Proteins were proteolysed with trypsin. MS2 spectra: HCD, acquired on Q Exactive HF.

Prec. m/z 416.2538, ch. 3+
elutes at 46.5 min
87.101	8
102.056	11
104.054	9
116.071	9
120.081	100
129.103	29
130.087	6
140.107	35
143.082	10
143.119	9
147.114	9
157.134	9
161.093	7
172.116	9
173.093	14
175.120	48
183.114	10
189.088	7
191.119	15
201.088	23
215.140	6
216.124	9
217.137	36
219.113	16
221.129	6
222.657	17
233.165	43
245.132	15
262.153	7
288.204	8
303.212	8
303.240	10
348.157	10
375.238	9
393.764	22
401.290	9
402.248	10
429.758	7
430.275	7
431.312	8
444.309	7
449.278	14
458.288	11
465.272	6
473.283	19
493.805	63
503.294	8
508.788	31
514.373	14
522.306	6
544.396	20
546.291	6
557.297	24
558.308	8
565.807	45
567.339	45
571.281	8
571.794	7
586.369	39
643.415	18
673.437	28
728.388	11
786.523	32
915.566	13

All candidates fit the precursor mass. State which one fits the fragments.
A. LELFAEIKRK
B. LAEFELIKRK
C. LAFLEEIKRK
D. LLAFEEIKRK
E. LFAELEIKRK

E, that is, LFAELEIKRK. Counting the matched b and y ions gives 7 for A, 7 for B, 8 for C, 6 for D and 11 for E.

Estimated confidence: 0.99
Peaks accounted for:
147.114  y1 +K
303.212  y2 +R
431.312  y3 +K
544.396  y4 +I
673.437  y5 +E
786.523  y6 +L
393.764  y6++
915.566  y7 +E
458.288  y7++
493.805  y8++ +A
567.339  y9++ +F
129.103  y1-H2O
130.087  y1-NH3
449.278  y7-H2O++
233.165  a2
348.157  internal FAE
102.056  Imm-E
120.081  Imm-F